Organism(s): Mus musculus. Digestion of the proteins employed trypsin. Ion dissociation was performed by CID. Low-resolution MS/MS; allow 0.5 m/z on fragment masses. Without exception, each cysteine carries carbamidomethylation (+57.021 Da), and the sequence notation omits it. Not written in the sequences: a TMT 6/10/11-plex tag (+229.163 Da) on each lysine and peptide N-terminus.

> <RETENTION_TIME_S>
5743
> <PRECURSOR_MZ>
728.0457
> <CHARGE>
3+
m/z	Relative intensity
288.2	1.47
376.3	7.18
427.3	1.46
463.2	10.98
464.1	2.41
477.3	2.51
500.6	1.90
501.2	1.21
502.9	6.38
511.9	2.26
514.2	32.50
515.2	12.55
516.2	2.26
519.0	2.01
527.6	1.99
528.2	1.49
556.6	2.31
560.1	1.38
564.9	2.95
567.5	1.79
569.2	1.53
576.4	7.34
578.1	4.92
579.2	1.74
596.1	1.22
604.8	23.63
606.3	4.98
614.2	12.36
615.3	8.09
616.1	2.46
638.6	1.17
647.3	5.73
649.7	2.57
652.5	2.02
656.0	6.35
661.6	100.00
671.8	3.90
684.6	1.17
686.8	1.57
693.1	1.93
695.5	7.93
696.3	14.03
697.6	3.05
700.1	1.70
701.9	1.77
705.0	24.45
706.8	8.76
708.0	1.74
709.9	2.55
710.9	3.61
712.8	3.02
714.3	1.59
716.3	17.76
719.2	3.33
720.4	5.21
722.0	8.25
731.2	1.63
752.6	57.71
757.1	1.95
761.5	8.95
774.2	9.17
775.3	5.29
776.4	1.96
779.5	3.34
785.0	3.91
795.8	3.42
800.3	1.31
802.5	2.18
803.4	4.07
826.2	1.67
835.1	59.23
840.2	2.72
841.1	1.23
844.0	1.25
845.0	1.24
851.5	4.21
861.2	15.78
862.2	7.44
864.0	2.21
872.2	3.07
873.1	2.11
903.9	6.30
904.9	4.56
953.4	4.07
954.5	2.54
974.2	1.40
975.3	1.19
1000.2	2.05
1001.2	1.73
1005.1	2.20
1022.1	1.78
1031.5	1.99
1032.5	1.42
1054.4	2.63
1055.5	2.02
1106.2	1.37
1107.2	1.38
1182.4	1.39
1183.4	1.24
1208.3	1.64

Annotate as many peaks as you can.
661.6 b11^2; 835.1 b14^2; 752.6 b13-H2O^2; 514.2 y4; 705.0 b12^2; 604.8 b10^2; 861.2 y7; 696.3 b12-H2O^2 or b12-NH3^2; 515.2 y4 13C; 774.2 y6; 761.5 b13^2; 722.0 precursor-H2O^3; 775.3 y6 13C

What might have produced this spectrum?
{"AASEFESAEGISLFPELR": "99%"}